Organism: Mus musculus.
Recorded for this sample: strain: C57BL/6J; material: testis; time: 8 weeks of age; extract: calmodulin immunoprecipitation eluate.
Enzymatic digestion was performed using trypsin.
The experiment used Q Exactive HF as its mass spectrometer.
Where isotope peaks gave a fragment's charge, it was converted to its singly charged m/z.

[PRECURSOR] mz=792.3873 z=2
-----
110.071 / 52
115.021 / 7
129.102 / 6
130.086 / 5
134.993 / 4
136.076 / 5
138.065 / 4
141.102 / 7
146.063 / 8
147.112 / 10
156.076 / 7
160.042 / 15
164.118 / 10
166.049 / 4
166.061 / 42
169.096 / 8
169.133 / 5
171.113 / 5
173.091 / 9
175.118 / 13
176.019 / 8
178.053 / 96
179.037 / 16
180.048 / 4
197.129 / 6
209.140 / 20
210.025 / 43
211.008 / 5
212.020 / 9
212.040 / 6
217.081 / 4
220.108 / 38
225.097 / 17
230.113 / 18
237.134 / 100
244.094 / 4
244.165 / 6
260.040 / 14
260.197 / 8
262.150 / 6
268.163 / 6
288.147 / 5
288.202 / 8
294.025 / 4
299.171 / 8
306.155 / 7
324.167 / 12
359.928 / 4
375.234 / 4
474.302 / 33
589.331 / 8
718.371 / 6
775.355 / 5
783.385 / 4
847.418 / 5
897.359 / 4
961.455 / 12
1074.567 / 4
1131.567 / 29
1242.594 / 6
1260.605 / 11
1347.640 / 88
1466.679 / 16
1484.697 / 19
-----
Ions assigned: y1 +R 175.118, y2 +S 262.150, y3 +I 375.234, y4 +V 474.302, y5 +D 589.331, y6 +E 718.371, y7 +E 847.418, y8 +N 961.455, y10 +GL 1131.567, y11 +E 1260.605, y12 +S 1347.640, y13 +H 1484.697, b2 +VH 237.134, b3 +S 324.167, y11-H2O 1242.594, y13-H2O 1466.679, b3-H2O 306.155, a2 209.140, prec-H2O++ 783.385, internal-GL 171.113, internal-SE 217.081, internal-HS 225.097, internal-NE 244.094, imm. H 110.071
ID: VHSEGLNEEDVISR, probability 0.99
Modifications: none; Molecular formula: C65H106N20O26; Monoisotopic mass: 1582.7587 Da; Mass error: +0.8 ppm; Source protein: Afadin- and alpha-actinin-binding protein (Ssx2ip, Q8VC66); Position in protein: 364-377; Observed mass: 1582.760 Da; Residues the ladder does not order: G5-L6